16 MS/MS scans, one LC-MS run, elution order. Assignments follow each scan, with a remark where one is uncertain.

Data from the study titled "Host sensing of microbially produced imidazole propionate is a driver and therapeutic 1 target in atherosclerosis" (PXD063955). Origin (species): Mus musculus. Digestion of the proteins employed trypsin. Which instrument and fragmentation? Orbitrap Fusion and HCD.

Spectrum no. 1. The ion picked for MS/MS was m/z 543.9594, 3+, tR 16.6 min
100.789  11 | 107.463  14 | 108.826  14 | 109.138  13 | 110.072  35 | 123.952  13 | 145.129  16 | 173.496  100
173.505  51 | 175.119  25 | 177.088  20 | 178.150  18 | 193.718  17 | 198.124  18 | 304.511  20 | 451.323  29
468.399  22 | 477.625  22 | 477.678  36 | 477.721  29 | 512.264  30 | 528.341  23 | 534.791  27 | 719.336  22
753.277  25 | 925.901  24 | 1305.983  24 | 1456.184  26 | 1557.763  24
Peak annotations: none
Sequence: unidentified

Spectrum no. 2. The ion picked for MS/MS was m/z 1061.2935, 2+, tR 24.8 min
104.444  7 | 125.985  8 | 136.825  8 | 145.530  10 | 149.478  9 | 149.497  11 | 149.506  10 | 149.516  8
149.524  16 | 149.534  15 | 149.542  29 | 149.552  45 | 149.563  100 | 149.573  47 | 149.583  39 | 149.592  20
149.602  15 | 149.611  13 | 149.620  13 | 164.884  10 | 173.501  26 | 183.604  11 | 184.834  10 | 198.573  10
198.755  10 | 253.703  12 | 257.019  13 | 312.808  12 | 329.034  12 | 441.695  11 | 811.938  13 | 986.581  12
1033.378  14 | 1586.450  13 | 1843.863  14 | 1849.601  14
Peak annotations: none
Sequence: none found

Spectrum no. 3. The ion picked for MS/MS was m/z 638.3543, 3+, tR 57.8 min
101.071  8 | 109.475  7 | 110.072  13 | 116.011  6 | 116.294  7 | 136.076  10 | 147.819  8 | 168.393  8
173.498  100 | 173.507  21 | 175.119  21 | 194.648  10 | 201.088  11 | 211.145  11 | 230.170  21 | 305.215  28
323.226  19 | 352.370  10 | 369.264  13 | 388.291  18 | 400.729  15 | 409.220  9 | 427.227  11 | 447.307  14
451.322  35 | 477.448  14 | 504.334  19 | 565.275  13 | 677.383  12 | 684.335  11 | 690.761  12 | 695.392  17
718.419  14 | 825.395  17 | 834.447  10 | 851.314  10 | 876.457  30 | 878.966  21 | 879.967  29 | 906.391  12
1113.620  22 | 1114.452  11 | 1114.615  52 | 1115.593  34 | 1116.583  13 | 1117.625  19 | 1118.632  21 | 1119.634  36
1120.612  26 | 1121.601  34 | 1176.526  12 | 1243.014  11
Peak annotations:
y1 +R 175.119
y4 +DFQ 565.275
y7 +PED 906.391
y10 +GVN 1176.526
b1²⁺ +[TMTpro]-K[TMTpro] 369.264
b3²⁺ +GV 447.307
b4²⁺ +N 504.334
imm Q 101.071
tag ion 305.215
Sequence: [TMTpro]-K[TMTpro]GVNPEDDFQR
Chance of being right: 40%
Other candidates: nothing close

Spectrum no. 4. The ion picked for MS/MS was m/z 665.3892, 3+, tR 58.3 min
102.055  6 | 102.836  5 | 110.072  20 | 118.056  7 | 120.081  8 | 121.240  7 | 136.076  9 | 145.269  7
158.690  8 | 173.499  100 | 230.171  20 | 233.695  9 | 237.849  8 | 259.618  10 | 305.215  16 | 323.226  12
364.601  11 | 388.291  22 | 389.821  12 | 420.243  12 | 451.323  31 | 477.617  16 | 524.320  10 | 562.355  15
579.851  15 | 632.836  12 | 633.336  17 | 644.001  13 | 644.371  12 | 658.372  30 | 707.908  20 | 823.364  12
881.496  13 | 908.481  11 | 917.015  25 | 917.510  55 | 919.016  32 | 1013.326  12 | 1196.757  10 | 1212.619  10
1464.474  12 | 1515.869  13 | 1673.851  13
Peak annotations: none
Sequence: no peptide assigned

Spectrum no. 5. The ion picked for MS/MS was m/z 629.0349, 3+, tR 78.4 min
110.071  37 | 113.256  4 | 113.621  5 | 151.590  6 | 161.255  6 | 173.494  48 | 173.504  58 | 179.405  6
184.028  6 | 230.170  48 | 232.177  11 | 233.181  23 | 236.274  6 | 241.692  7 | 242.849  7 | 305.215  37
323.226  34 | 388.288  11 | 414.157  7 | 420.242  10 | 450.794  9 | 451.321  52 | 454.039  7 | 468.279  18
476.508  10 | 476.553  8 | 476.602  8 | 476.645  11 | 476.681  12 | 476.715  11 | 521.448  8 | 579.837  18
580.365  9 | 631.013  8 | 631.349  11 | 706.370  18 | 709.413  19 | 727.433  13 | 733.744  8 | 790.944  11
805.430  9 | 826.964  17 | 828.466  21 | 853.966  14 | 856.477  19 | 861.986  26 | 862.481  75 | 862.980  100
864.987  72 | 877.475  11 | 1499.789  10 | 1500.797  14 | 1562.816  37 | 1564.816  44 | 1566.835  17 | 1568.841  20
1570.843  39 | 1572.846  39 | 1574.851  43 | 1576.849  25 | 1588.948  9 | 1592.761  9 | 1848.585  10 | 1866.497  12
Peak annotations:
y1 +K[TMTpro] 451.321
y2 +E 580.365
y3 +F 727.433
y4 +E 856.477
y6²⁺ +K[TMTpro]E 709.413
b1 +[TMTpro]-Y 468.279
b2²⁺ +K[TMTpro] 450.794
b4²⁺ +EE 579.837
tag ion 305.215
Sequence: [TMTpro]-YK[TMTpro]EEFEK[TMTpro]
Chance of being right: 90%
Other candidates: nothing close

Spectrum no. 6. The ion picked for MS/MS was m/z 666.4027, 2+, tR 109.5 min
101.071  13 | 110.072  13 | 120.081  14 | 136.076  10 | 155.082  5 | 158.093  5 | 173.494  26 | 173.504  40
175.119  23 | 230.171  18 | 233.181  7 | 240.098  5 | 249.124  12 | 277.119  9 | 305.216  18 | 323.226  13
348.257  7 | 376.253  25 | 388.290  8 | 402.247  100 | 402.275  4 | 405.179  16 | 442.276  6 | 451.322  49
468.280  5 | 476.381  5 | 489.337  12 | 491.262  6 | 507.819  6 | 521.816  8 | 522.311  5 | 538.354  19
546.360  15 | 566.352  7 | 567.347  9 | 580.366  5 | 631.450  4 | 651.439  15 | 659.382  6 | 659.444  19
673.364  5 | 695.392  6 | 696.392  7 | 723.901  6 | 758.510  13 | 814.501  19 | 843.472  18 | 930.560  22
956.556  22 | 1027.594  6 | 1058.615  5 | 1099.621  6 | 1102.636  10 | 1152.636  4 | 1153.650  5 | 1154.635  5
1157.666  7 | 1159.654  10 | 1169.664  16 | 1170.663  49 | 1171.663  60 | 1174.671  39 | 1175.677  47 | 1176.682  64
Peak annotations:
y1 +R 175.119
y8 843.472
y9 +L 956.556
b1 +[TMTpro]-A 376.253
b2 +L 489.337
b8 1058.615
y1-NH3 158.093
a1 348.257
imm Q 101.071
tag ion 305.216
Sequence: [TMTpro]-ALQVSGTPVR
Chance of being right: 55%
Other candidates: nothing close

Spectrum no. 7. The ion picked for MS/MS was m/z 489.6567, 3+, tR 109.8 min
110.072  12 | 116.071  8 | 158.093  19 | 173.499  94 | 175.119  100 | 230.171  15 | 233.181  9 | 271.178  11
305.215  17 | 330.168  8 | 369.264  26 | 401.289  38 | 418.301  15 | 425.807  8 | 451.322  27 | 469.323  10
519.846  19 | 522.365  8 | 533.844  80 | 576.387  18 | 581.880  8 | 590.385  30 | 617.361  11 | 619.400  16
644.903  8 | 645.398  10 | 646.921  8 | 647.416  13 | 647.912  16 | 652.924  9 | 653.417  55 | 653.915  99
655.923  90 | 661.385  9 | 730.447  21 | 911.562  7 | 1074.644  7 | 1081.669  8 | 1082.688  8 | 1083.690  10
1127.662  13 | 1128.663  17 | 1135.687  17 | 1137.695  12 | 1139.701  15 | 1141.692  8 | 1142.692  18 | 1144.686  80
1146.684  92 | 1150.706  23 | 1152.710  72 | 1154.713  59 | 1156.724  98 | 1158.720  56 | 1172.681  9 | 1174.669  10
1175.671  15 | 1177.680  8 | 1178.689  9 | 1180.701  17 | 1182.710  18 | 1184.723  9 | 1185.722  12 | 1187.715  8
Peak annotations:
y1 +R 175.119
y3 +LL 401.289
y5 +SE 617.361
y6 +L 730.447
b1²⁺ +[TMTpro]-K[TMTpro] 369.264
b2²⁺ +L 425.807
b3²⁺ +S 469.323
b4²⁺ +E 533.844
b5²⁺ +L 590.385
y1-NH3 158.093
y2-NH3 271.178
int. LSE 330.168
tag ion 305.215
Sequence: [TMTpro]-K[TMTpro]LSELLR
Chance of being right: 85%
Other candidates: nothing close

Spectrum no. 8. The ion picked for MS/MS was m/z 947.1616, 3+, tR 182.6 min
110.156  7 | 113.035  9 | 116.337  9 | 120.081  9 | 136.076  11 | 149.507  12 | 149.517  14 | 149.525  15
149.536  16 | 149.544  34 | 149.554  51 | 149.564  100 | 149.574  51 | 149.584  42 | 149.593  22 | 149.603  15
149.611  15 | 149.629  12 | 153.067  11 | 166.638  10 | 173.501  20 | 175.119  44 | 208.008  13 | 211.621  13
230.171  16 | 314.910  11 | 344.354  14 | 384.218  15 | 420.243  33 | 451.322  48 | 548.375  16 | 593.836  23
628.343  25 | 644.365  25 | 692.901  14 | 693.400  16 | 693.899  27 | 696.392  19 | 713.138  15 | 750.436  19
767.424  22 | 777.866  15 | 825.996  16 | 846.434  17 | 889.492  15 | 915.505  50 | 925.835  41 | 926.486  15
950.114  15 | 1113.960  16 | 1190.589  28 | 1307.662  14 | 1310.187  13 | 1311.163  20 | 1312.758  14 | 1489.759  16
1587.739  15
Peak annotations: none
Sequence: no confident match

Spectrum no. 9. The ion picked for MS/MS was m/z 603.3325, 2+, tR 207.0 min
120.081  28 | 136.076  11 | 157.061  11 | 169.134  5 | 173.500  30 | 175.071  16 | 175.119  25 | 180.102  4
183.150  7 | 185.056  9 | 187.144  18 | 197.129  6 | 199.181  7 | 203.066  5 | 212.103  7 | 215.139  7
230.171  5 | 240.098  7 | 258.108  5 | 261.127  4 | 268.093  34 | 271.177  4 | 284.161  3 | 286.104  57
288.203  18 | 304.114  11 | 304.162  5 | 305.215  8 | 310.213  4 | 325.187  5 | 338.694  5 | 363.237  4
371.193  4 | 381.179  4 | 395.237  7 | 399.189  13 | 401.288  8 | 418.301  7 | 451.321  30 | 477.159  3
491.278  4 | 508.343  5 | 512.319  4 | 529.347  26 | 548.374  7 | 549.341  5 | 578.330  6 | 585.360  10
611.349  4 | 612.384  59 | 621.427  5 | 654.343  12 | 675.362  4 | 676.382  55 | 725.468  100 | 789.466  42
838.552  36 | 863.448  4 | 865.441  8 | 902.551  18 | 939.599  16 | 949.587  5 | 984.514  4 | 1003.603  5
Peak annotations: none
Sequence: unassigned

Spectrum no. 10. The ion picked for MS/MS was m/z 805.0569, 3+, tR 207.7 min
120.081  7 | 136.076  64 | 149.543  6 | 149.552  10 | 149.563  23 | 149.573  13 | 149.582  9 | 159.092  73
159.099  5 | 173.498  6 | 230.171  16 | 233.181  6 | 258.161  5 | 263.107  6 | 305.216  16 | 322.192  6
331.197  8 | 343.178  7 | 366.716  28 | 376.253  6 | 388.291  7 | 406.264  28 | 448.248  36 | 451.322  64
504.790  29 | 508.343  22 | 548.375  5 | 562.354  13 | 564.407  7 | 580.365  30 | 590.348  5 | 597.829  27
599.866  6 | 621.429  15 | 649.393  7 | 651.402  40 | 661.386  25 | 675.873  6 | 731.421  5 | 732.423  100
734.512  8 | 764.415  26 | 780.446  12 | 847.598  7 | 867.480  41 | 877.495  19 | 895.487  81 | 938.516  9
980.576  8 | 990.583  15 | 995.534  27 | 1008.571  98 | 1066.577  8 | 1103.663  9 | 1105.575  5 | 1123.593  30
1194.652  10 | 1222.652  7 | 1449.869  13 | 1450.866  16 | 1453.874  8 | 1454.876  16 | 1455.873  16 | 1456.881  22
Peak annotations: none
Sequence: no confident match
Part of the spectrum fits: [TMTpro]-SGLSDIILGK[TMTpro] (2+, m/z 806.00): y1 451.322, y2 508.343, b3 562.354, y3 621.429, y4 734.512, b5 764.415, y5 847.598, b6 877.495, b7 990.583, b8 1103.663

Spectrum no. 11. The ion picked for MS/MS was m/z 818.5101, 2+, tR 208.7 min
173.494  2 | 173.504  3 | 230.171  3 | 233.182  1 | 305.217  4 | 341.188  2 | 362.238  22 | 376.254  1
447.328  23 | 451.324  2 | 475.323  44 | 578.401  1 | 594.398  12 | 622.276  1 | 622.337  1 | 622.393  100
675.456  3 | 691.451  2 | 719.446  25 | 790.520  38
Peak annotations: none
Sequence: no reliable match

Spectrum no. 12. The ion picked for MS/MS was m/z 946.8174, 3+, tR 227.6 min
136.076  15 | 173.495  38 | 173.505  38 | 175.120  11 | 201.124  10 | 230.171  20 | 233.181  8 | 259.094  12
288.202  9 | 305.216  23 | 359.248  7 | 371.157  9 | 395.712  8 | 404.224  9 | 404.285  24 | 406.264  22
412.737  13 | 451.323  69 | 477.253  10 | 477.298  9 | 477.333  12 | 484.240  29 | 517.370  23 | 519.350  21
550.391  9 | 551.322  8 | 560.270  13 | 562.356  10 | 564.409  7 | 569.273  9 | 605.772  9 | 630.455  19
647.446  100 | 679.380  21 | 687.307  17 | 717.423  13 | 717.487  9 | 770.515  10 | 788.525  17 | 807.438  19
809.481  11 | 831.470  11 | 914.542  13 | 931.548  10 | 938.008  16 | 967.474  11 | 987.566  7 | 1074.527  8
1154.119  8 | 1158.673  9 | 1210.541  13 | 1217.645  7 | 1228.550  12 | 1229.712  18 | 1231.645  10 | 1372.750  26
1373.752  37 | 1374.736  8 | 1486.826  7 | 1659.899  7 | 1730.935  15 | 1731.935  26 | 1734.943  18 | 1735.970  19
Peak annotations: none
Sequence: no reliable match

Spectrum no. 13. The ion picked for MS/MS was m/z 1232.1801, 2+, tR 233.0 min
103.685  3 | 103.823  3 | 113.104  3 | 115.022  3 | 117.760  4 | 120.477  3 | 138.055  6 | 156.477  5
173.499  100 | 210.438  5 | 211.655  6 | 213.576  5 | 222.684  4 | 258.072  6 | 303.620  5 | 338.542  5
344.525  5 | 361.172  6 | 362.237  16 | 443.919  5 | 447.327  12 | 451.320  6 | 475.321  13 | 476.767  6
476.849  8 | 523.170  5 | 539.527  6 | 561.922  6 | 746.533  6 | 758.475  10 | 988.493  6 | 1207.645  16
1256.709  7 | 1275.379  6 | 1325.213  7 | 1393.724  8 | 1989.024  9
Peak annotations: none
Sequence: unassigned

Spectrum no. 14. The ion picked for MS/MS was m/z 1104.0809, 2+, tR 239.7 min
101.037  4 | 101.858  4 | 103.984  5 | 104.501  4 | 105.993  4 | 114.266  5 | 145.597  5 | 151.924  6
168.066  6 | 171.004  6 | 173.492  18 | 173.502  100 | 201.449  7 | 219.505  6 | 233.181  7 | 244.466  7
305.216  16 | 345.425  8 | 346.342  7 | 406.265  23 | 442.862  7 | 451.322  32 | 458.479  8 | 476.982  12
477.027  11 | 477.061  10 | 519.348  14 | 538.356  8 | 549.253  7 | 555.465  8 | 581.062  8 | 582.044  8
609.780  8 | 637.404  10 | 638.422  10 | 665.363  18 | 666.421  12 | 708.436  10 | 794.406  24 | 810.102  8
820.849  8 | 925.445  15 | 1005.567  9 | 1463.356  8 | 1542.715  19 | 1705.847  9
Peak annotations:
y1 +K[TMTpro] 451.322
y2 +W 637.404
y3 +A 708.436
b3 +[TMTpro]-C[Carbamidomethyl]SI 665.363
b4 +E 794.406
b5 +M 925.445
tag ion 305.216
Sequence: [TMTpro]-C[Carbamidomethyl]SIEMPNISYAWK[TMTpro]
Chance of being right: 85%
Other candidates: nothing close

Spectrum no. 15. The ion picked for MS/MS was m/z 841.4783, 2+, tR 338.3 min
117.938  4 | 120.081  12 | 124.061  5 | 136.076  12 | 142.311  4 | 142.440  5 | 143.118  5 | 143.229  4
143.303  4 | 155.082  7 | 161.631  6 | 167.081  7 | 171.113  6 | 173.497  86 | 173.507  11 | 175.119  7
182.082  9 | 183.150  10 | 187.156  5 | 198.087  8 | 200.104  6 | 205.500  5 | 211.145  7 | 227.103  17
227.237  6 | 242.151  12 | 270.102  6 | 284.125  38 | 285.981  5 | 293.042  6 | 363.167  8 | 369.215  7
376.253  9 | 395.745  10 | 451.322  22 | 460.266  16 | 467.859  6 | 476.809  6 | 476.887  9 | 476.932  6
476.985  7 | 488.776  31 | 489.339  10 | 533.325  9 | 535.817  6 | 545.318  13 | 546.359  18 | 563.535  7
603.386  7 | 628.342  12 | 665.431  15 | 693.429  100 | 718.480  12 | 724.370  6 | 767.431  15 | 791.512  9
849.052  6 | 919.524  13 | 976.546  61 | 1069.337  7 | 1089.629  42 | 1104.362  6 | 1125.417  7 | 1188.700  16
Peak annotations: none
Sequence: unknown

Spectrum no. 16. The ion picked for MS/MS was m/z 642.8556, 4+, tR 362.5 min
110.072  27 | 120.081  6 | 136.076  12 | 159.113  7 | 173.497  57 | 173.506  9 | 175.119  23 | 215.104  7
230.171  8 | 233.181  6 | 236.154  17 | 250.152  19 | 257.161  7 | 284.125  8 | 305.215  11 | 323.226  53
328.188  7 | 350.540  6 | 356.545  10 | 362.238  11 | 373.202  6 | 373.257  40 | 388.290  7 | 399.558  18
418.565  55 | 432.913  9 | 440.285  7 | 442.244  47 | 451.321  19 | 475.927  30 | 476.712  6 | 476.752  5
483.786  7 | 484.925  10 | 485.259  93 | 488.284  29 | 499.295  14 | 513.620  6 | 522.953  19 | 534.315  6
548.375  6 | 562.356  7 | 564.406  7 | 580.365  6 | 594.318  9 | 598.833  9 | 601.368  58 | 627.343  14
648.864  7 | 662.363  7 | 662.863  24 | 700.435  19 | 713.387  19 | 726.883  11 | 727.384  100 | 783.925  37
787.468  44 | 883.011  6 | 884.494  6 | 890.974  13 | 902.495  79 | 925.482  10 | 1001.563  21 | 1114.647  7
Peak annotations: none
Sequence: no confident match